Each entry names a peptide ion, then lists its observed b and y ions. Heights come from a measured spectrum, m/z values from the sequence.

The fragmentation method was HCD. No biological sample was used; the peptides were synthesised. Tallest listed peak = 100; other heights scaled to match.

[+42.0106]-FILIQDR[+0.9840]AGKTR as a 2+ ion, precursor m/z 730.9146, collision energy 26
276.1666 10 y2
303.1703 99 b2
416.2544 100 b3
461.2831 27 y4
466.7491 9 y8 2+
523.2911 34 y9 2+
529.3384 31 b4
532.3202 28 y5
579.8331 47 y10 2+
636.3751 19 y11 2+
689.4053 22 y6
804.4323 31 y7
932.4908 95 y8
1045.5748 62 y9
1158.6589 32 y10
1286.7103 9 b11

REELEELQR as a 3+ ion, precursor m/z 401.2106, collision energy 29
175.1190 22 y1
208.6344 4 y3 2+
286.1510 34 b2
303.1775 32 y2
415.1936 100 b3
416.2616 47 y3
528.2776 75 b4
545.3042 64 y4
657.3203 39 b5
674.3468 21 y5
786.3629 17 b6

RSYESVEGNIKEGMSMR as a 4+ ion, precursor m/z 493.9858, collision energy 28
175.1190 4 y1
393.1915 11 y3
407.2037 24 b3
419.6991 5 y7 2+
533.2626 9 y9 2+
536.2463 28 b4
561.7734 49 y10 2+
581.2534 17 y5
606.2783 13 y16 3+
623.2784 52 b5
626.2947 100 y11 2+
675.8289 16 y12 2+
710.2960 23 y6
719.3448 14 y13 2+
722.3468 15 b6
838.3910 18 y7

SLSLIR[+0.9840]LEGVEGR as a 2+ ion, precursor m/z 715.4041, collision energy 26
175.1190 3 y1
201.1234 34 b2
232.1404 26 y2
288.1554 32 b3
361.1830 41 y3
401.2395 54 b4
458.7460 5 y8 2+
460.2514 13 y4
514.3235 38 b5
515.2880 14 y9 2+
517.2729 86 y5
571.8300 10 y10 2+
615.3461 15 y11 2+
646.3155 83 y6
671.4086 5 b6
671.8881 1 y12 2+
759.3995 100 y7
784.4927 4 b7
913.5353 4 b8
916.4847 81 y8
970.5568 2 b9
1029.5687 35 y9
1069.6252 3 b10
1142.6528 6 y10
1198.6677 1 b11
1229.6848 13 y11

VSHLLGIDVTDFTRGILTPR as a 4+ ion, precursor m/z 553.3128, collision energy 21
187.1077 4 b2
360.7238 4 b7 2+
373.2194 2 y3
418.2372 23 b8 2+
426.2385 13 y11 3+
437.2507 1 b4
457.2825 5 y8 2+
459.2613 9 y12 3+
467.7715 12 b9 2+
486.3035 7 y4
497.6036 6 y13 3+
518.2953 9 b10 2+
530.8167 20 y9 2+
535.2983 1 y14 3+
550.3348 5 b5
575.8088 3 b11 2+
588.3302 55 y10 2+
607.3562 10 b6
638.8541 100 y11 2+
688.3882 20 y12 2+
720.4403 11 b7
745.9017 35 y13 2+
806.4281 3 b15 2+
830.9545 1 y15 2+
835.4672 26 b8
862.9702 3 b16 2+
934.5356 8 b9

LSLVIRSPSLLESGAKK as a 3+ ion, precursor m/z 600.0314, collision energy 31
147.1128 5 y1
201.1234 26 b2
245.6528 1 y5 2+
275.2078 6 y2
310.1741 1 y6 2+
314.2074 8 b3
346.2449 1 y3
366.7162 5 y7 2+
403.2664 5 y4
413.2758 3 b4
423.2582 2 y8 2+
433.7766 1 b8 2+
477.2926 2 b9 2+
490.2984 19 y5
515.3006 1 y10 2+
533.8346 2 b10 2+
619.3409 23 y6
636.8671 11 y12 2+
682.4610 1 b6
693.4092 62 y13 2+
732.4250 15 y7
742.9434 77 y14 2+
769.4930 2 b7
799.4854 95 y15 2+
843.0015 100 y16 2+
845.5091 4 y8
866.5458 6 b8
932.5411 2 y9
953.5778 9 b9
1029.5939 3 y10
1066.6619 12 b10
1116.6259 2 y11
1179.7460 2 b11

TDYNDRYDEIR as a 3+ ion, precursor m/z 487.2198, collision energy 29
175.1190 6 y1
217.0819 16 b2
426.2221 23 y6 2+
483.7356 12 y7 2+
540.7571 30 y8 2+
622.2888 100 y9 2+
679.8022 42 y10 2+

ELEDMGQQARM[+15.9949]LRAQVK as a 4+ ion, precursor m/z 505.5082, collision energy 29
147.1128 6 y1
243.1339 6 b2
406.2363 3 y10 3+
448.9225 7 y11 3+
467.9296 99 y12 3+
511.6098 60 y13 3+
544.8215 2 y9 2+
549.9521 100 y14 3+
592.9663 72 y15 3+
608.8508 4 y10 2+
630.6610 5 y16 3+
672.8801 2 y11 2+
701.3908 19 y12 2+
766.9111 9 y13 2+
824.4245 4 y14 2+

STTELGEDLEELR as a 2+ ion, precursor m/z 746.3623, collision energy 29
175.1190 4 y1
189.0870 4 b2
288.2030 6 y2
290.1347 1 b3
417.2456 6 y3
419.1772 13 b4
532.2613 3 b5
537.2773 4 y9 2+
546.2882 6 y4
652.3224 3 y11 2+
659.3723 10 y5
774.3992 17 y6
903.4418 13 y7
960.4633 100 y8
1073.5474 44 y9
1202.5900 14 y10
1303.6376 8 y11

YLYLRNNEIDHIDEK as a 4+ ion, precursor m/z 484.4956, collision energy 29
147.1128 12 y1
276.1554 49 y2
277.1547 27 b2
321.1663 7 y5 2+
378.6798 5 y6 2+
391.1823 8 y3
435.2218 7 y7 2+
461.5602 1 y11 3+
499.2548 8 y12 3+
504.2664 9 y4
553.6093 100 y13 3+
553.9424 83 b13 3+
591.3040 45 y14 3+
641.3253 14 y5
691.8366 5 y11 2+
748.3786 16 y12 2+
756.3522 22 y6
829.9103 9 y13 2+
830.4099 10 b13 2+
869.4363 8 y7

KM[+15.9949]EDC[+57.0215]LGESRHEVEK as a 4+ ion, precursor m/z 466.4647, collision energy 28
147.1128 6 y1
276.1554 4 y2
340.6226 2 b5 2+
357.5124 6 y9 3+
375.2238 3 y3
395.2070 2 y10 3+
442.7329 13 y7 2+
507.2542 9 y8 2+
520.2072 9 b4
535.7649 100 y9 2+
592.3069 16 y10 2+
680.2379 27 b5

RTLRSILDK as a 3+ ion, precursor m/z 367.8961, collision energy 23
147.1128 13 y1
262.1397 3 y2
264.1743 2 b4 2+
307.6903 2 b5 2+
364.2323 9 b6 2+
375.2238 2 y3
420.7743 15 b7 2+
478.2878 100 b8 2+
575.3399 1 y5

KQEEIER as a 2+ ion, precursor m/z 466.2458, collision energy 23
175.1190 13 y1
257.1608 8 b2
304.1616 9 y2
338.1690 4 y5 2+
417.2456 11 y3
546.2882 24 y4
675.3308 100 y5
757.3727 3 b6
803.3893 1 y6

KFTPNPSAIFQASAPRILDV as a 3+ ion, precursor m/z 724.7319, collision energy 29
118.0863 8 y1
233.1132 14 y2
276.1707 3 b2
356.7213 5 y6 2+
377.2183 16 b3
386.7030 4 b7 2+
422.2216 5 b8 2+
478.7636 14 b9 2+
535.3036 2 y10 2+
552.2979 15 b10 2+
588.3140 17 b5
608.8379 4 y11 2+
616.3271 9 b11 2+
651.8457 13 b12 2+
712.4352 100 y6
772.3988 5 b7
783.4723 32 y7
843.4359 54 b8
857.4572 4 b16 2+
870.5043 87 y8
898.4887 1 y17 2+
913.9992 6 b17 2+
941.5414 76 y9
956.5200 89 b9
970.5413 13 b18 2+
1028.0547 16 b19 2+
1069.6000 33 y10
1103.5884 27 b10
1216.6685 17 y11
1231.6470 4 b11